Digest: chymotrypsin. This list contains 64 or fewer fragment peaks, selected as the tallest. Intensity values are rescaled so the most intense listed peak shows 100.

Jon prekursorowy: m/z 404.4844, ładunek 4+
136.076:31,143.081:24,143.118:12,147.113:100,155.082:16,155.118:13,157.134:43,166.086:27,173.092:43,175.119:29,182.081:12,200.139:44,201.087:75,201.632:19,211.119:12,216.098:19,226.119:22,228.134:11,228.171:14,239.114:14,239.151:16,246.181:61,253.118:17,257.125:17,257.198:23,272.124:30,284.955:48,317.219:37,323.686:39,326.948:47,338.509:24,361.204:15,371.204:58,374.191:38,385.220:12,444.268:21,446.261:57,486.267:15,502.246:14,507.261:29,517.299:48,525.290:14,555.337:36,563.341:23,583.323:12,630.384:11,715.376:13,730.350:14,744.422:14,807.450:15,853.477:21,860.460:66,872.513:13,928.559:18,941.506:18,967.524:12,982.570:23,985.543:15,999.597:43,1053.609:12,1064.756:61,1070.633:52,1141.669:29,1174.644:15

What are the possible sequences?
AAKNTEKKNLAEAVK (prob. 99%)

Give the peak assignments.
143.08 → b2+
147.11 → y1+
228.17 → y2-H2O+
246.18 → y2+
272.12 → internal AEA
317.22 → y3+
385.22 → b4+
446.26 → y4+
486.27 → b5+
517.30 → y5+
630.38 → y6+
744.42 → y7+
872.51 → y8+
967.52 → b9-H2O+
985.54 → b9+

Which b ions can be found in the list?
b2, b4, b5 and b9.

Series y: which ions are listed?
y1, y2, y3, y4, y5, y6, y7 and y8.